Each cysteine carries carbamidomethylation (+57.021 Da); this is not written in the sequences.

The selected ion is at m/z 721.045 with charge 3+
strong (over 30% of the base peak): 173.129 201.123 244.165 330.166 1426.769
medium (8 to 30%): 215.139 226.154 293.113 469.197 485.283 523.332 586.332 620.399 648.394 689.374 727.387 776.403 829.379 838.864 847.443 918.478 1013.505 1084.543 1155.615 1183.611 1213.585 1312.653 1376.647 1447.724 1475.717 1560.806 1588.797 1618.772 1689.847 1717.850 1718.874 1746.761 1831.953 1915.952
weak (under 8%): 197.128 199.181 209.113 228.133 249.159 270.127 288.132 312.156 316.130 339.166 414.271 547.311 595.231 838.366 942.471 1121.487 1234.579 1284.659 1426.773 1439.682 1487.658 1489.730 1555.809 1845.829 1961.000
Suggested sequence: SLELYEPSERPFDLAAVPK, 0.90
Intensity explained: 39%
Bonds covered: 7 of 18
Stretches of unproven order: S1-L2, P7-A15, A16-V17, P18-K19
What each peak is: {"y2": 244.17, "y4": 414.27, "y13": 1426.77, "y14": 1555.81, "y15": 1718.87, "y16": 1831.95, "y17": 1961.00, "b2": 201.12, "b3": 330.17, "y2-H2O": 226.15, "b3-H2O": 312.16, "a2": 173.13}

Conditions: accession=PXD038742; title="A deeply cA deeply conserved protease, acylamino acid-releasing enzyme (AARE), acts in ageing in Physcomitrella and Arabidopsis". The sample: organism: Physcomitrella patens. enzyme=trypsin. Instrument for these spectra: Q Exactive.